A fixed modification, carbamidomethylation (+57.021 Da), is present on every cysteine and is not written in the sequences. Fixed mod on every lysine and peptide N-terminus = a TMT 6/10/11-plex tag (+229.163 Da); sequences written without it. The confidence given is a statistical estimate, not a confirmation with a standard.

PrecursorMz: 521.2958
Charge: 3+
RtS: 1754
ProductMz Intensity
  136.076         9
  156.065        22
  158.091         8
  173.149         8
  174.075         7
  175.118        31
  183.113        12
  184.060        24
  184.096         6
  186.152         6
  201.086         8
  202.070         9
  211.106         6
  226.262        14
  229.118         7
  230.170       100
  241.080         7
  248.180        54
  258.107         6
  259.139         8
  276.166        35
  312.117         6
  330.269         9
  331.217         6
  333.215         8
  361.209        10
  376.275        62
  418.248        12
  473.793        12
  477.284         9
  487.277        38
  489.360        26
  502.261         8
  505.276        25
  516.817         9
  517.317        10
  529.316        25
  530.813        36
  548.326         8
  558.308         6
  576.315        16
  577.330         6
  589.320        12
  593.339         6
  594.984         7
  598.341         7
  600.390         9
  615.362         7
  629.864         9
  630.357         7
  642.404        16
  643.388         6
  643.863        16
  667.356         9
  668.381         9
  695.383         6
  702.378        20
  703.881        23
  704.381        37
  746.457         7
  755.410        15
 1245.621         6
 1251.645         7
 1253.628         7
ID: MLDKNPETR, high, 99%
Modifications: only the fixed ones
Formula: C61[13C]8H118N16[15N]2O20S
Share of listed intensity explained: 29%
Bonds covered: 6 of 8
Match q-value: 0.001
Protein match: Calcium/calmodulin-dependent protein kinase kinase 1 (CAMKK1, Q8N5S9)
Position in protein: 389-397
Taxon: Homo sapiens
Fragment assignments:
| m/z | ion |
|---|---|
| 175.118 | y1 |
| 276.166 | y2 |
| 502.261 | y4 |
| 361.209 | b1 |
| 589.320 | b3 |
| 473.793 | b4^2 |
| 530.813 | b5^2 |
| 643.863 | b7^2 |
| 158.091 | y1-17 |
| 259.139 | y2-17 |
| 333.215 | a1 |
| 230.170 | whole tag |

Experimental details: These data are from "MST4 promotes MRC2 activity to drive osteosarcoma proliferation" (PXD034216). The sample was prepared from Homo sapiens. Digest: trypsin. Instrument: Orbitrap Fusion, HCD.